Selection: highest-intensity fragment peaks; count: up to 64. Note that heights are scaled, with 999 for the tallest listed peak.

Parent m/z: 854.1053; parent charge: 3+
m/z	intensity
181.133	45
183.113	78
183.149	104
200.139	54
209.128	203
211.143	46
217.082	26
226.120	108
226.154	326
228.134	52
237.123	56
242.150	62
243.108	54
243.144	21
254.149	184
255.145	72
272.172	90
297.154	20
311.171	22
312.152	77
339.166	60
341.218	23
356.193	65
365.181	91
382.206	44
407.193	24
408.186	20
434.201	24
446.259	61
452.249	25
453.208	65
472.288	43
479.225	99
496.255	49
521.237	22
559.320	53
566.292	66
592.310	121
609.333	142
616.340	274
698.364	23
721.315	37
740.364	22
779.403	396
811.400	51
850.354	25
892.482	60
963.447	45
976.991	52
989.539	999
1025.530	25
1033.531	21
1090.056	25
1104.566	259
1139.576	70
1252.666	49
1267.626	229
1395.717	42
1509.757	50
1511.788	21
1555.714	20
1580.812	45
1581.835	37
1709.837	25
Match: (+26)-QVQNLLEEANKYDPIYGSSLPR - favoured
Explained peaks:
  183.149 int PI-CO
  211.143 int PI
  226.154 a2
  228.134 y4-NH3²⁺
  237.123 b2-NH3
  243.108 int QN
  243.144 int NK
  254.149 b2
  255.145 y2-NH3
  272.172 y2
  341.218 int NLL
  356.193 int QNL
  365.181 b3-NH3
  382.206 b3
  407.193 int KYD
  472.288 y4
  479.225 b4-NH3
  496.255 b4
  521.237 int NKYD
  559.320 y5
  592.310 b5-NH3
  609.333 b5
  616.340 y6
  698.364 y12²⁺
  779.403 y7
  892.482 y8
  989.539 y9
  1033.531 b9-H2O
  1090.056 y19²⁺
  1104.566 y10
  1267.626 y11
  1395.717 y12
  1509.757 y13
  1580.812 y14
  1709.837 y15

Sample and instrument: Species of origin: Saccharomyces cerevisiae. The sample: material: purified Dot1p protein (gel band). The enzyme used for digestion was trypsin. MS instrument: Q Exactive HF.